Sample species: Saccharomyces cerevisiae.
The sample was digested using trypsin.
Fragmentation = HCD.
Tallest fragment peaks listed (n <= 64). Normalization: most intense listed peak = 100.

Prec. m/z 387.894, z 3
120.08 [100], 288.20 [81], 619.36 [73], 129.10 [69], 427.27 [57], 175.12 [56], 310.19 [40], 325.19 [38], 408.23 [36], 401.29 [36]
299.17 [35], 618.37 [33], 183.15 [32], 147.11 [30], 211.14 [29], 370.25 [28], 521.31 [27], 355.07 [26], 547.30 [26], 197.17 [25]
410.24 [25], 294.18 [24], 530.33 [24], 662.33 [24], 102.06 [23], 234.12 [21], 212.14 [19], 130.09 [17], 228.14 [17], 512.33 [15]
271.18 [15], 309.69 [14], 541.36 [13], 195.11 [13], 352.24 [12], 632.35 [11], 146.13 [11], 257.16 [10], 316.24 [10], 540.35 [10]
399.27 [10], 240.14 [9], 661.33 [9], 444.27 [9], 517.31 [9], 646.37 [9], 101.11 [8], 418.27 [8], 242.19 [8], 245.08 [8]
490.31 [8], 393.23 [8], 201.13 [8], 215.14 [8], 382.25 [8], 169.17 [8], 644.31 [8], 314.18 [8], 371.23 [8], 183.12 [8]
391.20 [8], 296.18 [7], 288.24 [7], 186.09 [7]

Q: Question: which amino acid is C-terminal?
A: That is arginine (R).

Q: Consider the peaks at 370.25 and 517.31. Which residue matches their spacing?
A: They sit 147.06 apart, and that matches phenylalanine (F) (residue mass 147.07).

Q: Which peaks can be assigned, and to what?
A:
| m/z | ion |
|---|---|
| 175.12 | y1 +R |
| 288.20 | y2 +L |
| 401.29 | y3 +I |
| 530.33 | y4 +E |
| 242.19 | b2 +KL |
| 370.25 | b3 +Q |
| 517.31 | b4 +F |
| 632.35 | b5 +D |
| 271.18 | y2-NH3 |
| 512.33 | y4-H2O |
| 314.18 | y5-H2O++ |
| 352.24 | b3-H2O |
| 101.11 | a1 |
| 102.06 | imm. E |
| 120.08 | imm. F |

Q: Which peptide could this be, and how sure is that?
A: KLQFDEILR, 0.99
Likely co-fragmented peptide: KQGLLPLNFK, 3+, precursor 386.57. Ions: y1 147.11, b2 257.16, y2 294.18, y3 408.23, b4 427.27, y4 521.31, b5 540.35, y5 618.37